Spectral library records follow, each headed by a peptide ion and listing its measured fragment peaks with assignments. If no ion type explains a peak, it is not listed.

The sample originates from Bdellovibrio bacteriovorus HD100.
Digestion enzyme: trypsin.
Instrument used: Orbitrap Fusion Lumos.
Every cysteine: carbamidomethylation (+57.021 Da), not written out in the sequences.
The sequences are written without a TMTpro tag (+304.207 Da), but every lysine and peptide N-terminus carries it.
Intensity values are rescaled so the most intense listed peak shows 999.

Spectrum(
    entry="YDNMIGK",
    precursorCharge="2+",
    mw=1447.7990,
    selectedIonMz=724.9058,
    peaks=[(230.077,60,"int. DN"),(305.214,260,"cleaved tag"),(440.282,172,"a1"),(451.320,358,"y1"),(468.277,295,"b1"),(508.342,999,"y2"),(583.304,627,"b2"),(621.425,530,"y3"),(697.347,532,"b3"),(715.900,75,"precursor-H2O++"),(716.393,123,"precursor-NH3++"),(752.467,192,"y4"),(800.391,254,"a4"),(828.387,781,"b4"),(866.507,367,"y5"),(913.478,130,"a5"),(941.471,659,"b5"),(981.542,223,"y6"),(998.494,218,"b6")]
)
Probability correct: 99%

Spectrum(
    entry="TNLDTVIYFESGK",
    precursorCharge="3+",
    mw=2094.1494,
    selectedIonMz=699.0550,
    peaks=[(120.080,142,"Imm-F"),(136.075,298,"Imm-Y"),(249.123,67,"int. FE-CO"),(249.159,69,"int. IY-CO"),(277.118,92,"int. FE"),(277.153,64,"int. IY"),(283.143,212,"int. YF-CO"),(305.214,76,"cleaved tag"),(311.138,110,"int. YF"),(406.261,62,"b1"),(451.319,342,"y1"),(508.340,678,"y2"),(520.304,224,"b2"),(595.372,945,"y3"),(633.388,221,"b3"),(706.403,135,"y4-H2O"),(724.415,549,"y4"),(748.414,453,"b4"),(831.451,679,"b5-H2O"),(849.461,818,"b5"),(871.483,357,"y5"),(920.534,105,"a6"),(930.518,183,"b6-H2O"),(948.530,999,"b6"),(1034.546,185,"y6"),(1061.613,445,"b7"),(1224.674,67,"b8")]
)
Probability correct: 99%